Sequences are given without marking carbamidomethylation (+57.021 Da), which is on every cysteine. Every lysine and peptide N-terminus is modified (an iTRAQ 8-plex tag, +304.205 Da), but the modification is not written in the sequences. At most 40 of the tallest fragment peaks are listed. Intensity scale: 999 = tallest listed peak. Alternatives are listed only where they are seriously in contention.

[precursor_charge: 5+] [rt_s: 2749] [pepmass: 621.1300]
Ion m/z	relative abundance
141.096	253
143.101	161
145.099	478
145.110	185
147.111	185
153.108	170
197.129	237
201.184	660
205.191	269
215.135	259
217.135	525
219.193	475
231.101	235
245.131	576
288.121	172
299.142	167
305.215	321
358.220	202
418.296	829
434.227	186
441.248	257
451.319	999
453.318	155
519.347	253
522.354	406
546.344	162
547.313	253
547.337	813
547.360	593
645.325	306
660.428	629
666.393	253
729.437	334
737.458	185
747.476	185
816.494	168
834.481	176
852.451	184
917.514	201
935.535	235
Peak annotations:
m/z 451.319: y1
m/z 522.354: y2
m/z 737.458: y5
m/z 418.296: b1
m/z 547.337: b2
m/z 660.428: b3
m/z 834.481: b5
m/z 935.535: b6
m/z 729.437: b4-H2O
m/z 917.514: b6-H2O
m/z 519.347: a2
m/z 288.121: internal-TAD
m/z 645.325: internal-PFITAD
Candidate: IELSSTSQTEINLPFITADASGAK
Assignment confidence: 0.90
Next best: -
Molecular formula: C122[13C]14H225N33[15N]2O46 | Error: -19.9 ppm | Intensity explained: 42% | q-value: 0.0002

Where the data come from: This sample is of Arachis hypogaea origin. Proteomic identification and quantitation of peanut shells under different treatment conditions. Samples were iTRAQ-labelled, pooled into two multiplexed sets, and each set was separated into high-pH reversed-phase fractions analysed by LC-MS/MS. Sample conditions: run type: fraction series; material: shell; extract: high-pH reversed-phase peptide fraction; itraq channels: mixed treatment conditions. Digestion was done with trypsin. What were the spectra measured on? TripleTOF 5600.